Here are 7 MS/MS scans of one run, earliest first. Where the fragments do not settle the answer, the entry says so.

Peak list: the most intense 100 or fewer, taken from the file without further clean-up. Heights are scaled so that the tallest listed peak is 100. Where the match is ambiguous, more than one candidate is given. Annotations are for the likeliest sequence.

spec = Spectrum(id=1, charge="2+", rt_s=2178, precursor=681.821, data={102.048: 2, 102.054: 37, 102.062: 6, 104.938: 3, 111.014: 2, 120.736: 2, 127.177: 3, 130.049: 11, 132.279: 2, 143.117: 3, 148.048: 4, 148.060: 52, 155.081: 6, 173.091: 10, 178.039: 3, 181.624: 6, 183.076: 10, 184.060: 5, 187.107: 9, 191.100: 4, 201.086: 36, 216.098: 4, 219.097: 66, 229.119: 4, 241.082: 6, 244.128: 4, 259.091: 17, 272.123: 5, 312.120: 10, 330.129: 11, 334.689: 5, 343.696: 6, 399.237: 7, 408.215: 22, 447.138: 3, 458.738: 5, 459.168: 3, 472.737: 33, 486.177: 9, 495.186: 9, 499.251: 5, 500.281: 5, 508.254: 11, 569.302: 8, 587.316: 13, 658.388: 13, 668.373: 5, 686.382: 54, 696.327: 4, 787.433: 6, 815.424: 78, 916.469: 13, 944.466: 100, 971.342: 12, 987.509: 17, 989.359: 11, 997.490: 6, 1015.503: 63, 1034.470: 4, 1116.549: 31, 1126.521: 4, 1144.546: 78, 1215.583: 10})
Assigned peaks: 148.060 y1; 219.097 y2; 399.237 b3; 500.281 b4; 587.316 b5; 686.382 b6; 343.696 b6^2; 815.424 b7; 408.215 b7^2; 944.466 b8; 472.737 b8^2; 1015.503 b9; 508.254 b9^2; 1144.546 b10; 1215.583 b11; 130.049 y1-H2O; 201.086 y2-H2O; 330.129 y3-H2O; 569.302 b5-H2O; 668.373 b6-H2O; 334.689 b6-H2O^2; 997.490 b9-H2O; 499.251 b9-H2O^2; 658.388 a6; 787.433 a7; 916.469 a8; 987.509 a9; 1116.549 a10; 187.107 internal SV; 229.119 internal VE; 241.082 internal EE-H2O; 259.091 internal EE; 272.123 internal AEA; 459.168 internal EEAE; 102.054 imm(E)
Proposed sequence: RIETSVEEAEAE
Certainty: very strong, 99%
Other candidates: none in contention
Calculated mass: 1361.6311 Da; Explained intensity: 85%; Order not shown by the fragments: R1-E3

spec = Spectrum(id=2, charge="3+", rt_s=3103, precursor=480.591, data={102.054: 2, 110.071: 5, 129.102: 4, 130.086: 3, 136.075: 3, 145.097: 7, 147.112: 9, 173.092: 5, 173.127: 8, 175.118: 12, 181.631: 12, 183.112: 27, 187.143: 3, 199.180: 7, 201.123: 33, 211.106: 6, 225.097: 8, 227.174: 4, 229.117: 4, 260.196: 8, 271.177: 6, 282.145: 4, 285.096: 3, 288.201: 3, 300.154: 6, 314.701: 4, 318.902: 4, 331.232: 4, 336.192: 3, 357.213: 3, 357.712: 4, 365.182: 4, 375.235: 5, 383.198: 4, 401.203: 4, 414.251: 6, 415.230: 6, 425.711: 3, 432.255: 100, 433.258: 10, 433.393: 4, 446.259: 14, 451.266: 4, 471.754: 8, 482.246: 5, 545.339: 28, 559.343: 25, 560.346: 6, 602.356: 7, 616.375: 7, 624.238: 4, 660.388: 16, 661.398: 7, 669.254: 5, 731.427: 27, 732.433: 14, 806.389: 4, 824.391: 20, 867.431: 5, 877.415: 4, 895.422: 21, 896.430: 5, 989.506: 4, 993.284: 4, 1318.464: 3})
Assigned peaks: 175.118 y1; 288.201 y2; 375.235 y3; 432.255 y4; 545.339 y5; 616.375 y6; 989.506 y10; 227.174 b2; 451.266 b4; 824.391 b8; 895.422 b9; 271.177 y2-NH3; 414.251 y4-H2O; 415.230 y4-NH3; 806.389 b8-H2O; 877.415 b9-H2O; 199.180 a2; 867.431 a9; 173.127 internal LS-CO; 183.112 internal LS-H2O; 201.123 internal LS; 225.097 internal SH; 110.071 imm(H); 433.258 y4 13C; 896.430 b9 13C
Proposed sequence: LLSHN(deam)GSNAIGSLR
Certainty: moderate, 65%
Other candidates: LLSHNGSN(deam)AIGSLR [very weak, 30%]
Too few site-determining ions to place the modification firmly.

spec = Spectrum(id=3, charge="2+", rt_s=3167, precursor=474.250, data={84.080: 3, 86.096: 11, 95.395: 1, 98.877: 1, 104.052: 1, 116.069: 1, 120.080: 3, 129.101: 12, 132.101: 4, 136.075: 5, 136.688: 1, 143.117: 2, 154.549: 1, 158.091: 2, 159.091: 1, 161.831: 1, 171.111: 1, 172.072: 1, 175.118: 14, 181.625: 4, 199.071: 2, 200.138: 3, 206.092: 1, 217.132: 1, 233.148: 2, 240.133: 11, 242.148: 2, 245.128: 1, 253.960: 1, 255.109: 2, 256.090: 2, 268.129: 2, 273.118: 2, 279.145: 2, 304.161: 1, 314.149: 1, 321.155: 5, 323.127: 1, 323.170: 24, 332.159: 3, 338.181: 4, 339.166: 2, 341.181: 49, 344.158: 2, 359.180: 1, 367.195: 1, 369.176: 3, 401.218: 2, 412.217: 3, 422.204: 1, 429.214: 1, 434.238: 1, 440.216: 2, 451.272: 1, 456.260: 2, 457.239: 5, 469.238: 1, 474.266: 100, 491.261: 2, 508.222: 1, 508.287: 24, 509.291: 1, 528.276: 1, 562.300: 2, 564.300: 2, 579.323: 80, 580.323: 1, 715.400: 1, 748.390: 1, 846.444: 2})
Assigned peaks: 175.118 y1; 338.181 y2; 508.287 y4; 579.323 y5; 846.444 y8; 199.071 b2; 256.090 b3; 369.176 b4; 440.216 b5; 158.091 y1-NH3; 321.155 y2-NH3; 434.238 y3-NH3; 491.261 y4-NH3; 562.300 y5-NH3; 422.204 b5-H2O; 341.181 a4; 412.217 a5; 143.117 internal GI-CO; 171.111 internal GI; 242.148 internal GIA; 268.129 internal D(-h2o)GI; 339.166 internal D(-h2o)GIA; 86.096 imm(L/I); 136.075 imm(Y); 509.291 y4 13C; 580.323 y5 13C
Proposed sequence: TD(-h2o)GIAGLYR
Certainty: weak, 60%
Other candidates: T(-h2o)DGIAGLYR [very weak, 30%]
Too few site-determining ions to place the modification firmly.

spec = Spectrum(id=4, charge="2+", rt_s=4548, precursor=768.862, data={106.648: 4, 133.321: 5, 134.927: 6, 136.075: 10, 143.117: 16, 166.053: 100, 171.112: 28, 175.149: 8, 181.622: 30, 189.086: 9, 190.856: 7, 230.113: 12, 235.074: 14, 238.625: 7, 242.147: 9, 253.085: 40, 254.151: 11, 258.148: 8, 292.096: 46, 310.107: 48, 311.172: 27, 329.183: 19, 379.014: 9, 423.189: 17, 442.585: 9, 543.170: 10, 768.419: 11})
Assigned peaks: 166.053 y1; 253.085 y2; 310.107 y3; 423.189 y4; 171.112 b2; 242.147 b3; 329.183 b4; 189.086 y2-CH4SO; 235.074 y2-H2O; 292.096 y3-H2O; 311.172 b4-H2O; 143.117 a2
Proposed sequence: AVASISAGNDDLIGSM(ox)
Certainty: strong, 90%
Other candidates: none in contention
Calculated mass: 1535.7137 Da; Explained intensity: 72%; Order not shown by the fragments: A1-V2, I5-L12

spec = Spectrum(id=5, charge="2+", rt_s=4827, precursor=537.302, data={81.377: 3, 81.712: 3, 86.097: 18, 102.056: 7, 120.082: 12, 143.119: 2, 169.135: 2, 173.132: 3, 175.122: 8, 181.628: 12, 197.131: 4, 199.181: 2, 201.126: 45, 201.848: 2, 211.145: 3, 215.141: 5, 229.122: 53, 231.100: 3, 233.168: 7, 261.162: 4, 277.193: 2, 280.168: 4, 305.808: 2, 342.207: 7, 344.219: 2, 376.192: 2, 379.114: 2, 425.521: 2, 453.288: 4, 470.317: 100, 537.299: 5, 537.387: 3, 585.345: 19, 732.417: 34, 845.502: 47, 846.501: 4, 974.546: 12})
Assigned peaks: 175.122 y1; 470.317 y4; 585.345 y5; 732.417 y6; 845.502 y7; 974.546 y8; 229.122 b2; 342.207 b3; 453.288 y4-NH3; 201.126 a2; 169.135 internal PV-CO; 197.131 internal PV; 233.168 internal LF-CO; 261.162 internal LF; 376.192 internal LFD; 86.097 imm(L/I); 102.056 imm(E); 120.082 imm(F); 846.501 y7 13C
Proposed sequence: VELFDPVVR
Certainty: very strong, 99%
Other candidates: none in contention
Calculated mass: 1072.5917 Da; Explained intensity: 87%; Order not shown by the fragments: P6-V8

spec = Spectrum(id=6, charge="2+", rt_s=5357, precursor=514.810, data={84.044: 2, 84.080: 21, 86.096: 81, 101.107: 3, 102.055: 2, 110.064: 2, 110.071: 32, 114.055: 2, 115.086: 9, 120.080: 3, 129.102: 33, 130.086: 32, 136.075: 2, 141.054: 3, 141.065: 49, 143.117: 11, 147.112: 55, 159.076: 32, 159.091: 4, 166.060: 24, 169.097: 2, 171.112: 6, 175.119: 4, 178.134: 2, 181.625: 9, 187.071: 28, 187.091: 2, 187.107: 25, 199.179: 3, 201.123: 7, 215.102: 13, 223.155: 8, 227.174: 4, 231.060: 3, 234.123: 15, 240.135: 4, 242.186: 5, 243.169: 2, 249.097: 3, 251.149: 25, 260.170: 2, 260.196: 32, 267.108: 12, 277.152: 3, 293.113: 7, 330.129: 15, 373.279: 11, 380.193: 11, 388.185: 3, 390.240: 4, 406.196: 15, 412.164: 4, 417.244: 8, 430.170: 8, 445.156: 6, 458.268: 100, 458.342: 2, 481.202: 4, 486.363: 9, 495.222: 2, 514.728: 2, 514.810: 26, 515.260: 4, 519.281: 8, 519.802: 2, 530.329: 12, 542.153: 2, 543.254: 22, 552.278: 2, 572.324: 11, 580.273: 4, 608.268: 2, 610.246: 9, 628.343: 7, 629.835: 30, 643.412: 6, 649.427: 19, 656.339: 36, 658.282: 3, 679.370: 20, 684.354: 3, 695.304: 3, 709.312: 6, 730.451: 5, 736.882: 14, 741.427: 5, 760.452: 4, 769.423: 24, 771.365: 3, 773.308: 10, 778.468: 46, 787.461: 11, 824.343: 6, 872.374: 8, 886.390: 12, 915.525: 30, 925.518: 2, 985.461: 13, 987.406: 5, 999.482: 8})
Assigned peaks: 147.112 y1; 260.196 y2; 373.279 y3; 486.363 y4; 649.427 y5; 778.468 y6; 915.525 y7; 458.268 y7^2; 251.149 b2; 380.193 b3; 543.254 b4; 656.339 b5; 769.423 b6; 129.102 y1-H2O; 130.086 y1-NH3; 242.186 y2-H2O; 243.169 y2-NH3; 760.452 y6-H2O; 223.155 a2; 515.260 a4; 628.343 a5; 741.427 a6; 514.810 precursor^2; 199.179 internal LL-CO; 227.174 internal LL; 249.097 internal HE-H2O; 267.108 internal HE; 277.152 internal YL; 293.113 internal EY; 388.185 internal EYL-H2O; 390.240 internal YLL; 406.196 internal EYL; 430.170 internal HEY; 519.281 internal EYLL; 84.044 imm(E-H2O); 84.080 imm(K-NH3); 86.096 imm(L/I); 101.107 imm(K); 102.055 imm(E); 110.071 imm(H); 136.075 imm(Y)
Proposed sequence: IHEYLLLK
Certainty: very strong, 99%
Other candidates: none in contention
Calculated mass: 1027.6066 Da; Explained intensity: 60%; Order not shown by the fragments: none

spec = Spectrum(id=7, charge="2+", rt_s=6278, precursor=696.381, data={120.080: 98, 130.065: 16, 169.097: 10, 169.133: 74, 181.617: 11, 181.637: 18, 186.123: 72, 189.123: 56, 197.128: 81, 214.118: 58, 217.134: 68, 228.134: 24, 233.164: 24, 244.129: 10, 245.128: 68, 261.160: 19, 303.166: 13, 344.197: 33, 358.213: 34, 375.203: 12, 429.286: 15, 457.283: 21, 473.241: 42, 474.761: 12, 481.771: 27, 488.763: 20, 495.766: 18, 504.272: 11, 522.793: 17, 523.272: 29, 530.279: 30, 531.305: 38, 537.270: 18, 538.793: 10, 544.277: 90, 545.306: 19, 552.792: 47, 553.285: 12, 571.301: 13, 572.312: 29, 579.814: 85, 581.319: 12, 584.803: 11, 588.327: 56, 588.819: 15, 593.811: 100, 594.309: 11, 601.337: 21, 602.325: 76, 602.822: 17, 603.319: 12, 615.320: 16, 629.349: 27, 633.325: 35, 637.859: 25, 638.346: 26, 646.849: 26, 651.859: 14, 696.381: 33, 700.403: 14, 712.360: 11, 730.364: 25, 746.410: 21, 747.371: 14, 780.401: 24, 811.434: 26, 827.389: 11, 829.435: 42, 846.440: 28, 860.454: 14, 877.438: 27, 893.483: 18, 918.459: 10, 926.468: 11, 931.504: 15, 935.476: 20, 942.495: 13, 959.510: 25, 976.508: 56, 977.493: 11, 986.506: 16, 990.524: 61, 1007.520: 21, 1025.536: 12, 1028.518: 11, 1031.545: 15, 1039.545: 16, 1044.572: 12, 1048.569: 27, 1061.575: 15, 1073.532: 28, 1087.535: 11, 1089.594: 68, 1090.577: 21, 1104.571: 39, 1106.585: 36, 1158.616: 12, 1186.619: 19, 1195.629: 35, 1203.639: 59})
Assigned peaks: 189.123 y2; 303.166 y3; 935.476 y8; 1048.569 y9; 1195.629 y10; 646.849 y11^2; 197.128 b2; 344.197 b3; 457.283 b4; 572.312 b5; 700.403 b6; 829.435 b7; 976.508 b8; 488.763 b8^2; 1089.594 b9; 545.306 b9^2; 1203.639 b10; 602.325 b10^2; 651.859 b11^2; 918.459 y8-NH3; 1031.545 y9-NH3; 638.346 y11-NH3^2; 811.434 b7-H2O; 1186.619 b10-NH3; 593.811 b10-NH3^2; 169.133 a2; 429.286 a4; 696.381 precursor^2; 358.213 internal PFL; 375.203 internal FLN; 473.241 internal PFLD; 601.337 internal PFLDK; 120.080 imm(F); 594.309 b10-NH3^2 13C; 602.822 b10^2 13C; 603.319 b10^2 13C2
Proposed sequence: VPFLDKEFLNVA
Certainty: weak, 50%
Other candidates: VPFLDKEFINVA [weak, 50%]
Mass alone cannot separate the I and L versions.

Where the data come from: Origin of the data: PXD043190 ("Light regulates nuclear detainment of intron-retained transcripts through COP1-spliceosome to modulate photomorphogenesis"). In terms of species, the sample is from Arabidopsis thaliana. Conditions of this sample: genotype: DCS2 overexpression (YFP tag); treatment: immunoprecipitation bait DCS2 (YFP tag). The peptides come from proteins digested with trypsin. Measured on Orbitrap Fusion (HCD).